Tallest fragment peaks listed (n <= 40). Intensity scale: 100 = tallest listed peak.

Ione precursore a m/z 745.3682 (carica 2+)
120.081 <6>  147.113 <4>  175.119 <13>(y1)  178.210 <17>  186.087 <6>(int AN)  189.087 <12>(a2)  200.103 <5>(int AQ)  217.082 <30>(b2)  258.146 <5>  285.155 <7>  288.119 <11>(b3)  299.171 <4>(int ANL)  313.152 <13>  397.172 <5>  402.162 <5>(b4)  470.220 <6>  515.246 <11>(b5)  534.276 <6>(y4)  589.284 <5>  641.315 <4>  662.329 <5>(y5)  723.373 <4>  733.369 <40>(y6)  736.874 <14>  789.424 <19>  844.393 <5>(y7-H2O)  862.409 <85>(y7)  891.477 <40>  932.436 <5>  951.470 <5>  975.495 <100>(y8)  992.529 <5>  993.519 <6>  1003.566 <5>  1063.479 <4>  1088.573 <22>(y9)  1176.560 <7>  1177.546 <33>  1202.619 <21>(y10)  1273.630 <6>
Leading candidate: SQ[+0.9840]ANLLEAQDMIR
Chance of being right: 99%
Elemental formula: C61H104N18O23S | Error: -1.6 ppm | Precursor neutral mass: 1488.722 Da

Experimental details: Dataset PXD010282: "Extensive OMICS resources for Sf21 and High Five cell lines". Organisms in this study: Spodoptera frugiperda and Trichoplusia ni. The digest was prepared with trypsin. The peak lists were processed by MaxQuant, which moves fragments of known charge to their 1+ m/z.